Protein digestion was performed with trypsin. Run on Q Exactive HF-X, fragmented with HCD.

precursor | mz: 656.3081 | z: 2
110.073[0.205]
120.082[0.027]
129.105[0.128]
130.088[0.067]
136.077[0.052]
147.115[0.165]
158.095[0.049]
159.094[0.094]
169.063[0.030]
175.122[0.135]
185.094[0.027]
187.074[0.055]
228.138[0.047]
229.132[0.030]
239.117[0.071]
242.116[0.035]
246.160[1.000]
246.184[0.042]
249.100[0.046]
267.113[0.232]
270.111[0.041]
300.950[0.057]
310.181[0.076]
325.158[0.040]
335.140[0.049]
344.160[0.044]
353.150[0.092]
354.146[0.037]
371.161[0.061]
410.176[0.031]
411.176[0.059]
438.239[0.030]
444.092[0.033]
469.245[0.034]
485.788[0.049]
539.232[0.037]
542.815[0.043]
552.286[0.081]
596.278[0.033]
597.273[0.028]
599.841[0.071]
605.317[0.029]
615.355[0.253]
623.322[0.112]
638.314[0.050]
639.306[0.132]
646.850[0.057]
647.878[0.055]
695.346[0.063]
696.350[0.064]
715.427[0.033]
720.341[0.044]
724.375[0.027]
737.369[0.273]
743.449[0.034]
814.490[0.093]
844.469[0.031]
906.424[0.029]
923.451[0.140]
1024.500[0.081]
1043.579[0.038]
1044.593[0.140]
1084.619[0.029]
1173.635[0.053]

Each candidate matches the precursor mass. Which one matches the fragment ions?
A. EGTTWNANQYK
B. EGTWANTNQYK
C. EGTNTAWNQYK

Answer: A (EGTTWNANQYK).

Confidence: high, 90%
What each peak is: y1+ +K = 147.115 | y2+ +Y = 310.181 | y3+ +Q = 438.239 | y4+ +N = 552.286 | y5+ +A = 623.322 | y6+ +N = 737.369 | y7+ +W = 923.451 | y8+ +T = 1024.500 | b2+ +EG = 187.074 | y1-H2O+ = 129.105 | y1-NH3+ = 130.088 | y6-NH3+ = 720.341 | y7-NH3+ = 906.424 | b2-H2O+ = 169.063 | b3-H2O+ = 270.111 | b4-H2O+ = 371.161 | imm Y = 136.077 | imm W = 159.094
Likely also present: HESLEVPASNVK/2 at m/z 655.35, with y2+ = 246.184 | b2+ = 267.113 | b3+ = 354.146 | b5+ = 596.278 | y6+ = 615.355 | b6+ = 695.346